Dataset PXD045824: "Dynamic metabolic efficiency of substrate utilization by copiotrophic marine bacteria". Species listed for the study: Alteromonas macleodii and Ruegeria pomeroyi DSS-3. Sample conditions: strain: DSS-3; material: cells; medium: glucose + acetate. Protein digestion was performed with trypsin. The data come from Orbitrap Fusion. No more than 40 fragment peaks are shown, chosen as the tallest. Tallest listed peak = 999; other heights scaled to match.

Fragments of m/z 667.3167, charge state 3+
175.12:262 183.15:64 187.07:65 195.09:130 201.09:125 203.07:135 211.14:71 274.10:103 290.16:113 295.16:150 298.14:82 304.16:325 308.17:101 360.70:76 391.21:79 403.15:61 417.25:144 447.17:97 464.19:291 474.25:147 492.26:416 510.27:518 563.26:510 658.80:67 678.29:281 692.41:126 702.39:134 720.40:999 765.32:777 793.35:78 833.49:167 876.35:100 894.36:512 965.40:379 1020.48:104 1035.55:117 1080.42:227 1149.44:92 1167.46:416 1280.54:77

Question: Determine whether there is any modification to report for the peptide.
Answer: Yes, the peptide has carbamidomethylation on C16.

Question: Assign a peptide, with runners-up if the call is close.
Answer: HGLTTPLLSDAESDVC(cam)ER, confident, 99%

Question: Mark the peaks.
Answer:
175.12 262 y1
183.15 64 PL-CO internal
187.07 65 DA internal
195.09 130 b2
201.09 125 AE internal
203.07 135 SD internal
211.14 71 PL internal
274.10 103 SDA internal
290.16 113 b3-H2O
295.16 150 b6-H2O++
298.14 82 none
304.16 325 y2
308.17 101 b3
360.70 76 b7++
391.21 79 b4-H2O
403.15 61 SDAE internal
417.25 144 b8++
447.17 97 y3-NH3
464.19 291 y3
474.25 147 none
492.26 416 b5-H2O
510.27 518 b5
563.26 510 y4
658.80 67 none
678.29 281 y5
692.41 126 a7
702.39 134 b7-H2O
720.40 999 b7
765.32 777 y6
793.35 78 none
833.49 167 b8
876.35 100 y7-H2O
894.36 512 y7
965.40 379 y8
1020.48 104 none
1035.55 117 b10
1080.42 227 y9
1149.44 92 y10-H2O
1167.46 416 y10
1280.54 77 y11